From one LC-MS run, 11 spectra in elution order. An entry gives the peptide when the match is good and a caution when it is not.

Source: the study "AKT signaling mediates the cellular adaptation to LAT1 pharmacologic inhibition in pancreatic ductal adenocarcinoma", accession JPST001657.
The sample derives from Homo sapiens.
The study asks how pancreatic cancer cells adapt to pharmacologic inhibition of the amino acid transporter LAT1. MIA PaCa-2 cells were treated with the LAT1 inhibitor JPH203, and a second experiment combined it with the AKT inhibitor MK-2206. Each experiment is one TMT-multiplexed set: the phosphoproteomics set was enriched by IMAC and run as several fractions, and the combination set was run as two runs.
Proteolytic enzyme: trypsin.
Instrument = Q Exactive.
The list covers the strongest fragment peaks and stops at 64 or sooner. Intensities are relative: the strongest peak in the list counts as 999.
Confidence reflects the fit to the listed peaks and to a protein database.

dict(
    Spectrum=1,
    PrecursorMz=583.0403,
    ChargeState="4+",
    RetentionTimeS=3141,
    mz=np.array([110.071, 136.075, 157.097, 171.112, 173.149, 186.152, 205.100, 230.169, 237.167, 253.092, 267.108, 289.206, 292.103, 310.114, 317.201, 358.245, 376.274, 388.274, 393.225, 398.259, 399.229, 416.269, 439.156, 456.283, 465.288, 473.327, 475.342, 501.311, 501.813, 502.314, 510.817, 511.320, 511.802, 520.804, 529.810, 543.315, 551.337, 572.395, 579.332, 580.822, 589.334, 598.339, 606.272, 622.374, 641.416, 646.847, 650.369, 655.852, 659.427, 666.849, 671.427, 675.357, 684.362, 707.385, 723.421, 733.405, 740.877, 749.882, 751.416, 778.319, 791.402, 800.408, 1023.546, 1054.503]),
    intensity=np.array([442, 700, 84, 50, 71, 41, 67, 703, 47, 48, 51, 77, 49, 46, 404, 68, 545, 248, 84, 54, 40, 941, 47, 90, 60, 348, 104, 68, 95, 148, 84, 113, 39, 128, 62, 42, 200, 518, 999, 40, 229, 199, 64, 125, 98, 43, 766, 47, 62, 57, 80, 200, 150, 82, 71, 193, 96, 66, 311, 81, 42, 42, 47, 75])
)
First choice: (tmt)-SVYATMGDHENRS(ph)PVK(tmt) [99%]
Molecular formula: C91[13C]8H160N25[15N]2O33PS; Protein: Msx2-interacting protein (SPEN, Q96T58); Residues: 1906-1921; Organism: Homo sapiens
Fragment ions:
imm(H) 110.07
imm(Y) 136.08
cleaved tag 230.17
internal DH 253.09
internal HE 267.11
a1 289.21
internal GDH 310.11
b1 317.20
y1 376.27
a2 388.27
b2-H2O 398.26
b2 416.27
internal GDHE 439.16
y6-H3PO4++ 456.28
y2 475.34
y7-H3PO4++ 520.80
a3 551.34
y3 572.40
b3 579.33
y8-H3PO4++ 589.33
a4 622.37
y4-H3PO4 641.42
y9-H3PO4++ 646.85
b4 650.37
y10-H3PO4++ 675.36
a5 723.42
b5-H2O 733.41
y11-H3PO4++ 740.88
b5 751.42
y12-H3PO4++ 791.40
b8 1054.50

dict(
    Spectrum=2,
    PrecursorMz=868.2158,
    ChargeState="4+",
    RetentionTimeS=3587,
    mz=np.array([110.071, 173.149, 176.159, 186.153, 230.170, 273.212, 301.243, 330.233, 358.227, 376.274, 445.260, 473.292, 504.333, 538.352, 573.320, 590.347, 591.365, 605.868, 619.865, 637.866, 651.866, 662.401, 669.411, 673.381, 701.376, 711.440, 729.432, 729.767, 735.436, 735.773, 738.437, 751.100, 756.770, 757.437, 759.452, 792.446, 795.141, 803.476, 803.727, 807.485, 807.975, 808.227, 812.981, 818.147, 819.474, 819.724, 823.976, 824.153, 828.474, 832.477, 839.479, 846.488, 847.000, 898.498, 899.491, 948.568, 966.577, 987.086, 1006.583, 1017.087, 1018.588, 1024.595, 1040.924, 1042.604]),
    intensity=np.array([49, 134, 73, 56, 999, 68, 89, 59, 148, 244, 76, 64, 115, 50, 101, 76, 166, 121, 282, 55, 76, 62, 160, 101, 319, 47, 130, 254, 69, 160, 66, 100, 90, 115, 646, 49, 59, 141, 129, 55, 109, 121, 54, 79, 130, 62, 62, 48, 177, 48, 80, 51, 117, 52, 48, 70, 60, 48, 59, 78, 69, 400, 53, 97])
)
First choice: (tmt)-QSQQPM(ox)K(tmt)PIS(ph)PVK(tmt)DPVS(ph)PASQK(tmt) [99%]
Molecular formula: C135[13C]16H255N33[15N]4O48P2S; Protein: TP53-binding protein 1 (TP53BP1, Q12888); Residues: 1085-1106; Organism: Homo sapiens
Fragment ions:
cleaved tag 230.17
a1 330.23
b1 358.23
y1 376.27
b2 445.26
y2 504.33
b3 573.32
y3 591.37
b7++ 651.87
y4 662.40
internal PVK(tmt)D 669.41
a4 673.38
b4 701.38
y5 759.45
y6-H3PO4 828.47
y12-H3PO4++ 847.00
y8-H3PO4 1024.60

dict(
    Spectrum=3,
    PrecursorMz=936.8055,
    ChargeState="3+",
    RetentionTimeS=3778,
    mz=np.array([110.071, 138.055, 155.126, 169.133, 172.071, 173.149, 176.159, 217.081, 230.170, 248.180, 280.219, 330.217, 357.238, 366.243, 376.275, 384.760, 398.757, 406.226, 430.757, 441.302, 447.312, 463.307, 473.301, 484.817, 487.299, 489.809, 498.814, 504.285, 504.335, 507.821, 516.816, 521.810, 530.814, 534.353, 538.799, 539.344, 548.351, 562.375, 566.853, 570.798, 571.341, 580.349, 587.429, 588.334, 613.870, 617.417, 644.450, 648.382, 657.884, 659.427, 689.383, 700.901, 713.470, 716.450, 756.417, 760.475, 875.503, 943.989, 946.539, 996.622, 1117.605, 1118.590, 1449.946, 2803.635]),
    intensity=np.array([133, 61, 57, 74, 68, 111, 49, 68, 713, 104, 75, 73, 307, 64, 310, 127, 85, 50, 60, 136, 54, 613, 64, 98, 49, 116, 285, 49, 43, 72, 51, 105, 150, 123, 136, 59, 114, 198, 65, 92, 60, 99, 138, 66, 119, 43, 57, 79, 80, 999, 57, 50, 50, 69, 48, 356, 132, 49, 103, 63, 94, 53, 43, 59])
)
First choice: (tmt)-K(tmt)GS(ph)M(ox)ISVMSSEGNADTPVSK(tmt) [99%]
Molecular formula: C106[13C]12H202N26[15N]3O42PS2; Protein: Neurofibromin (NF1, P21359); Residues: 874-893; Organism: Homo sapiens
Fragment ions:
internal GN 172.07
internal SE 217.08
cleaved tag 230.17
y4++ 330.22
b3-H3PO4++ 357.24
y1 376.28
b3++ 406.23
b4-H3PO4++ 430.76
y2 463.31
b5-H3PO4++ 487.30
b6-H3PO4++ 530.81
y3 562.38
b6-H2O++ 570.80
b7-H3PO4++ 580.35
b1 587.43
b2 644.45
y4 659.43
b9-H3PO4++ 689.38
b3-H3PO4 713.47
y5 760.48
y6 875.50
y7 946.54
y9 1117.61

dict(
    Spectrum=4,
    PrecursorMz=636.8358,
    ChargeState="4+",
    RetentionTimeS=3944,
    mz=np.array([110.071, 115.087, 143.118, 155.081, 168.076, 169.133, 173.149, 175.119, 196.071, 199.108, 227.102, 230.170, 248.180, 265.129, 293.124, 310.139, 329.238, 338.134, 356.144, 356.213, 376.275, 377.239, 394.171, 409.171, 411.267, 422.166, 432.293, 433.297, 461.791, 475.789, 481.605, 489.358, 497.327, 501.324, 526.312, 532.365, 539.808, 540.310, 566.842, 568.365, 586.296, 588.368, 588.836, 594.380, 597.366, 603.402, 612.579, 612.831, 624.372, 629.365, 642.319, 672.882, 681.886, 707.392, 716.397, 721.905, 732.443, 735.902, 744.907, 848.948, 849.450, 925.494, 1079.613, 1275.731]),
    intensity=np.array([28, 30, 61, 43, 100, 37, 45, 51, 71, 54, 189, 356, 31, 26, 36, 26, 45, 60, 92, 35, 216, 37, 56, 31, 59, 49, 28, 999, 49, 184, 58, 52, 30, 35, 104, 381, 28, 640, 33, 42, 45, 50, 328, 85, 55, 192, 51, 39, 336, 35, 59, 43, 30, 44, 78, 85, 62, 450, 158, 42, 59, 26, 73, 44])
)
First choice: (tmt)-FSK(tmt)EEPVS(ph)SGPEEAVGK(tmt) [55%] / (tmt)-FSK(tmt)EEPVSS(ph)GPEEAVGK(tmt) [40%]
Same sequence; the site is what is uncertain.
Protein: Nucleolar protein 56 (NOP56, O00567); Residues: 562-578; Organism: Homo sapiens
Fragment ions for the leading candidate:
internal GP 155.08
internal EP-CO 199.11
internal EP 227.10
cleaved tag 230.17
internal EEP-H2O 338.13
internal EEP 356.14
y1 376.28
b1 377.24
b3++ 411.27
y2 433.30
b4++ 475.79
y3 532.37
b5++ 540.31
b6++ 588.84
y4 603.40
b7-H2O++ 629.37
b8-H3PO4++ 672.88
b9-H3PO4++ 716.40
y5 732.44
b10-H3PO4++ 744.91
b5 1079.61
b7 1275.73

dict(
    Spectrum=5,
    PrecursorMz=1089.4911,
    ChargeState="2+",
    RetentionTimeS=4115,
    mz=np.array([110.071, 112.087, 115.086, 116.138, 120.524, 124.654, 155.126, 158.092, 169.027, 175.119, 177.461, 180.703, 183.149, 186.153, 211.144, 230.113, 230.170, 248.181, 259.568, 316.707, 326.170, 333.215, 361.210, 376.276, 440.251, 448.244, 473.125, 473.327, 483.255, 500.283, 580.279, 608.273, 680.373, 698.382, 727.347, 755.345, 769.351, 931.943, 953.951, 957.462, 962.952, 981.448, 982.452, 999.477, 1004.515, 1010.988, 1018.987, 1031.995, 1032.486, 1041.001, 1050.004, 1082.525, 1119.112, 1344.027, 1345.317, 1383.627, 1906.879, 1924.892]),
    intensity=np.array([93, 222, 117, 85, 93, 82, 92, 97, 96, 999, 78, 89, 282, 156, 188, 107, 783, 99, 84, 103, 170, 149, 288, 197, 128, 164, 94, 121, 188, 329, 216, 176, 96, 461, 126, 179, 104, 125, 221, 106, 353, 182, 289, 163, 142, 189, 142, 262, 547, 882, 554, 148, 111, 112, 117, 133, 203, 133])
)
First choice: (tmt)-MSC(cam)FSRPSMS(ph)PTPLDR [95%] / (tmt)-MSC(cam)FSRPS(ph)MSPTPLDR [5%]
Same sequence; the site is what is uncertain.
Molecular formula: C85[13C]4H146N24[15N]O30PS3; Protein: Serine/arginine repetitive matrix protein 2 (SRRM2, Q9UQ35); Residues: 2114-2129; Organism: Homo sapiens
Fragment ions for the leading candidate:
imm(R-NH3) 112.09
y1-NH3 158.09
y1 175.12
cleaved tag 230.17
internal PLD 326.17
a1 333.22
b1 361.21
b2 448.24
y4-NH3 483.26
y4 500.28
a3 580.28
b3 608.27
y6-H2O 680.37
y6 698.38
a4 727.35
b4 755.35
b6-NH3 981.45
y10-H3PO4 1082.53

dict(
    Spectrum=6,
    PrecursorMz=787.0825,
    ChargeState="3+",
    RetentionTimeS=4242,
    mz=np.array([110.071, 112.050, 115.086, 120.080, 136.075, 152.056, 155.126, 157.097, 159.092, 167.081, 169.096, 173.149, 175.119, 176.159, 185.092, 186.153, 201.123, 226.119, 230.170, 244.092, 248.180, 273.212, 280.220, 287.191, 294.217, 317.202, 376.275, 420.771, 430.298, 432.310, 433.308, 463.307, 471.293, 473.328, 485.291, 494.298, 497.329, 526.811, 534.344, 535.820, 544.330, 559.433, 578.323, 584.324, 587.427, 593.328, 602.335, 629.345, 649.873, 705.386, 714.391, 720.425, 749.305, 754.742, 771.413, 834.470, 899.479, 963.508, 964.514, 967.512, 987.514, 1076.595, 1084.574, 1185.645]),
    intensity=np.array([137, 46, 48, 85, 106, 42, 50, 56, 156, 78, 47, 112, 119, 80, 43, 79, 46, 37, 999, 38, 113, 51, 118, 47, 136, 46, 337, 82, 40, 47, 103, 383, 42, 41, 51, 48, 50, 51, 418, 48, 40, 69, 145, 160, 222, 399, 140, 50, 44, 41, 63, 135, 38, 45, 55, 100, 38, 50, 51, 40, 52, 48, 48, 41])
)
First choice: (tmt)-K(tmt)PSS(ph)ETDIENWASK(tmt) [55%] / (tmt)-K(tmt)PS(ph)SETDIENWASK(tmt) [35%] / another sequence or form [10%]
Same sequence; the site is what is uncertain.
Protein: Rho GTPase-activating protein 39 (ARHGAP39, Q9C0H5); Residues: 687-700; Organism: Homo sapiens
Fragment ions for the leading candidate:
internal PS-CO 157.10
imm(W) 159.09
internal PS-H2O 167.08
internal PS 185.09
cleaved tag 230.17
internal EN 244.09
b1++ 294.22
y1 376.28
b4-H3PO4++ 420.77
y2 463.31
b5-H3PO4++ 485.29
y3 534.34
b6-H3PO4++ 535.82
a1 559.43
b1 587.43
b7-H3PO4++ 593.33
b8-H3PO4++ 649.87
b9-H3PO4++ 714.39
y4 720.43
b10-H3PO4++ 771.41
y5 834.47
y6 963.51
y6 M+1 964.51
y7 1076.60
b7-H3PO4 1185.65

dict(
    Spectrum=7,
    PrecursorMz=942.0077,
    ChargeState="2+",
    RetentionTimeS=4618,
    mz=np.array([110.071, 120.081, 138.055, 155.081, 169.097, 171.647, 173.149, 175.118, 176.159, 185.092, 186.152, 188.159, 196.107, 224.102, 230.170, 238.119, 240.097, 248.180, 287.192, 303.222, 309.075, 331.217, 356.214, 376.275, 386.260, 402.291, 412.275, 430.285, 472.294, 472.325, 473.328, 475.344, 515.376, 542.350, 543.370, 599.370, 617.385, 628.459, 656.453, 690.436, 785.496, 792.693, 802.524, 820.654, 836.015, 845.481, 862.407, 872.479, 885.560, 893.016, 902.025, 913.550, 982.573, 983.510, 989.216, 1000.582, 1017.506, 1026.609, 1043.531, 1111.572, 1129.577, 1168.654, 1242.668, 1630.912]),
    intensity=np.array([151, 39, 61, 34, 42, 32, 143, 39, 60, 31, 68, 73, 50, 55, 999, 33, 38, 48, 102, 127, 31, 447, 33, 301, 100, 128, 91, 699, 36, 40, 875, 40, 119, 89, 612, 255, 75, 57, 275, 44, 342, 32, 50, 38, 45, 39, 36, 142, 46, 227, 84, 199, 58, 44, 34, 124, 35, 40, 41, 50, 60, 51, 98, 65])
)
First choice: (tmt)-TVIIEQSWGS(ph)PK(tmt) [99%]
Molecular formula: C77[13C]8H138N17[15N]2O26P; Protein: 60 kDa heat shock protein, mitochondrial (HSPD1, P10809); Residues: 61-72; Organism: Homo sapiens
Fragment ions:
cleaved tag 230.17
a1 303.22
b1 331.22
y1 376.28
a2 402.29
b2-H2O 412.28
b2 430.29
y2 473.33
a3 515.38
y3-H3PO4 542.35
b3 543.37
y4-H3PO4 599.37
a4 628.46
b4 656.45
b5 785.50
y6-H3PO4 872.48
a6 885.56
parent-H3PO4++ 893.02
b6 913.55
b7-H2O 982.57
b7 1000.58
y8-H3PO4 1129.58
b8-H2O 1168.65
y9-H3PO4 1242.67

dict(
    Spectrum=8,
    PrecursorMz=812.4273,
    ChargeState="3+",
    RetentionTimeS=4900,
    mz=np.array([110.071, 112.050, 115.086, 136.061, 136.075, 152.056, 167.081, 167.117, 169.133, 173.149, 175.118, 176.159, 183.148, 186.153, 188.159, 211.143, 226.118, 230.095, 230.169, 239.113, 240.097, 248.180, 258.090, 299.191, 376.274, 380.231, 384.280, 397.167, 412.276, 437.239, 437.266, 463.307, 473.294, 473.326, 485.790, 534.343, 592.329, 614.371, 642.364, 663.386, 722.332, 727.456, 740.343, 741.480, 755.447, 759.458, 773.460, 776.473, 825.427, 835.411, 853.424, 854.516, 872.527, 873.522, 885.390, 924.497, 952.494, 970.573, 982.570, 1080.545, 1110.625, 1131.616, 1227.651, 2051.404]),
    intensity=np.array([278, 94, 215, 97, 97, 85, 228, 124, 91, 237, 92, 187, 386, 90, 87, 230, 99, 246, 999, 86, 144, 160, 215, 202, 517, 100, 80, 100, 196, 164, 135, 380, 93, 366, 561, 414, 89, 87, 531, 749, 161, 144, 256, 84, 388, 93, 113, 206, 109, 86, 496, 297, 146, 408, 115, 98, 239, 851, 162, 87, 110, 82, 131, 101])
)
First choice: (tmt)-S(ph)LTELVQQPC(cam)PPIEASK(tmt) [98%]
Molecular formula: C98[13C]8H178N23[15N]2O35PS; Protein: Homeobox protein cut-like 1 (CUX1, P39880); Residues: 1069-1085; Organism: Homo sapiens
Fragment ions:
internal PI-CO 183.15
internal PI 211.14
internal QP 226.12
internal PC(cam)-CO 230.10
cleaved tag 230.17
internal PC(cam) 258.09
y1 376.27
b1 397.17
b2-H3PO4 412.28
internal PPIE 437.24
y6++ 437.27
y2 463.31
y7++ 485.79
y3 534.34
b4-H3PO4 642.36
y4 663.39
b4-H2O 722.33
b4 740.34
b5-H3PO4 755.45
y5 776.47
a5 825.43
b5-H2O 835.41
b5 853.42
b6-H3PO4 854.52
y6 873.52
a6 924.50
b6 952.49
y7 970.57
b7-H3PO4 982.57
b7 1080.55
b8-H3PO4 1110.63
y9 1227.65

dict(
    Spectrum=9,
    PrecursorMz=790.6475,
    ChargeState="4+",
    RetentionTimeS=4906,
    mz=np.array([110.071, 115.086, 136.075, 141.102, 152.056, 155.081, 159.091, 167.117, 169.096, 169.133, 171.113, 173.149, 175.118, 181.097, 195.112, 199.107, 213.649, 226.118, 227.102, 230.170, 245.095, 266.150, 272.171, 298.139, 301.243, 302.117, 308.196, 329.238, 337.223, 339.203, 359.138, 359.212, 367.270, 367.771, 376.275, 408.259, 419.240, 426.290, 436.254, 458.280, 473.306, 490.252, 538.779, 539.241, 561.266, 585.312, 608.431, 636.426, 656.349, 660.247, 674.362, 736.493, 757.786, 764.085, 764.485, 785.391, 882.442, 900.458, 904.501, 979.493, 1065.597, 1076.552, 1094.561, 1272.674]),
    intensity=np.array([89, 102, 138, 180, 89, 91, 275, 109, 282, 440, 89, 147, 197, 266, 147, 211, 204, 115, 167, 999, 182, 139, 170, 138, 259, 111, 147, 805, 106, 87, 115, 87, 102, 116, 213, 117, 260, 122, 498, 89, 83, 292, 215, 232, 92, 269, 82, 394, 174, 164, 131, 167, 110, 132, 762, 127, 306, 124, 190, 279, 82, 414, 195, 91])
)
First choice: (tmt)-VPPLQPM(ox)GPTC(cam)PTPAPVPPPEAPS(ph)PFR [99%]
Molecular formula: C138[13C]4H221N33[15N]O41PS2; Protein: Proline-, glutamic acid- and leucine-rich protein 1 (PELP1, Q8IZL8); Residues: 635-661; Organism: Homo sapiens
Fragment ions:
y1 175.12
cleaved tag 230.17
internal PAP 266.15
internal PEA 298.14
a1 301.24
internal PM(ox)G 302.12
internal PPL 308.20
b1 329.24
internal PLQ 339.20
internal PTC(cam) 359.14
y3 419.24
b2 426.29
internal PPLQ 436.25
y9-H3PO4++ 490.25
y10-H3PO4++ 538.78
y9++ 539.24
y5-H3PO4 585.31
a4 608.43
b4 636.43
y6-H3PO4 656.35
internal PM(ox)GPTC(cam) 660.25
a5 736.49
b5 764.49
y7-H3PO4 785.39
y8-H3PO4 882.44
y9-H3PO4 979.49
b8 1065.60
y10-H3PO4 1076.55
y12-H3PO4 1272.67

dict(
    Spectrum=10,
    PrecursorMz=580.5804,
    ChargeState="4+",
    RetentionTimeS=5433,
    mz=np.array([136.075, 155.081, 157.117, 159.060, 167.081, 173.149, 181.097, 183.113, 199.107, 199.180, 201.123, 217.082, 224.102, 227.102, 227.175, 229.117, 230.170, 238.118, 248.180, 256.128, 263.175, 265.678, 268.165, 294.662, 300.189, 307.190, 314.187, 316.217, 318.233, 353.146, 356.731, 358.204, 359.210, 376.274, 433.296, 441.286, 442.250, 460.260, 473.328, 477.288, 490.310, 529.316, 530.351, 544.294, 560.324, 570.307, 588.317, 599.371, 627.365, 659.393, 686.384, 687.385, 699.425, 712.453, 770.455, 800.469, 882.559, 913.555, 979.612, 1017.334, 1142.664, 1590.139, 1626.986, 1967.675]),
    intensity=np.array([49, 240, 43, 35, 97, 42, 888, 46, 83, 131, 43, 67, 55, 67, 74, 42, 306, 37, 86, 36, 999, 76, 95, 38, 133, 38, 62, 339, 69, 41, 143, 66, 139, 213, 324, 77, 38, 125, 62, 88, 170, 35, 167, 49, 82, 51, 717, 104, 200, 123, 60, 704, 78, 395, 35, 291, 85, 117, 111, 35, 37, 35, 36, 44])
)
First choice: (tmt)-ETQVILLDTPGIIS(ph)PGK(tmt) [99%]
Molecular formula: C96[13C]8H178N21[15N]2O33P; Protein: GTPase Era, mitochondrial (ERAL1, O75616); Residues: 160-176; Organism: Homo sapiens
Fragment ions:
internal PG 155.08
internal TP-H2O 181.10
internal TP 199.11
internal IL-CO 199.18
internal LD-CO 201.12
internal DT 217.08
internal IL 227.18
internal LD 229.12
cleaved tag 230.17
internal TPG-H2O 238.12
internal TPG 256.13
y3++ 265.68
internal PGI 268.17
y4-H3PO4++ 300.19
y5-H3PO4++ 356.73
b1 359.21
y1 376.27
y2 433.30
b2-H2O 442.25
b2 460.26
y8-H3PO4++ 490.31
y3 530.35
a3 560.32
b3-H2O 570.31
b3 588.32
y4-H3PO4 599.37
a4 659.39
b4 687.39
y5-H3PO4 712.45
b5 800.47
y7-H3PO4 882.56
b6 913.56
y8-H3PO4 979.61

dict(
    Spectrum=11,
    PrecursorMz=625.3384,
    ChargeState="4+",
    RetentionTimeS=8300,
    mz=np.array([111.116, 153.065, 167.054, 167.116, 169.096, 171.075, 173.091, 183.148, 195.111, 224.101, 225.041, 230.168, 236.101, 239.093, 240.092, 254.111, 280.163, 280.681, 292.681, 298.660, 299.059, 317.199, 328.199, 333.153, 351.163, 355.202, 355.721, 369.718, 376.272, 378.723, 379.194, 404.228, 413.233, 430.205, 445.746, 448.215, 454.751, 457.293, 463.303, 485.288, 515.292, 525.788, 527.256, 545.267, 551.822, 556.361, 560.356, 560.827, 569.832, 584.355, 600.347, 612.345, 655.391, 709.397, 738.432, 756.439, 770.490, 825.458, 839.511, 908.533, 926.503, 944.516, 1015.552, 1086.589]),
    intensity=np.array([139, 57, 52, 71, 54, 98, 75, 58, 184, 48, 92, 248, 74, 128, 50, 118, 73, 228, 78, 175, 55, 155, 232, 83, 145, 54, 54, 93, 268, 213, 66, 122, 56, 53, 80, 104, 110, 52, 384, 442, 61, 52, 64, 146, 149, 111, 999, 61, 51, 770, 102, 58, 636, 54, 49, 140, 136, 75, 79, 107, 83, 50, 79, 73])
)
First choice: (tmt)-SPAVATSTAAPPPPSS(ph)PLPSK(tmt) [90%] / (tmt)-SPAVATSTAAPPPPS(ph)SPLPSK(tmt) [10%]
Same sequence; the site is what is uncertain.
Molecular formula: C103[13C]8H183N24[15N]2O36P; Protein: Ubiquitin-associated protein 2-like (UBAP2L, Q14157); Residues: 439-459; Organism: Homo sapiens
Fragment ions for the leading candidate:
internal PP-CO 167.12
internal PA 169.10
internal AT 173.09
internal PP 195.11
cleaved tag 230.17
y3++ 280.68
b1 317.20
y1 376.27
internal PPPS 379.19
a3 457.29
y2 463.30
b3 485.29
a4 556.36
y3 560.36
y9-H3PO4++ 560.83
b4 584.36
b5 655.39
b6-H2O 738.43
b6 756.44
y5 770.49
b7-H2O 825.46
y6-H3PO4 839.51
b8-H2O 926.50
b8 944.52
b9 1015.55
b10 1086.59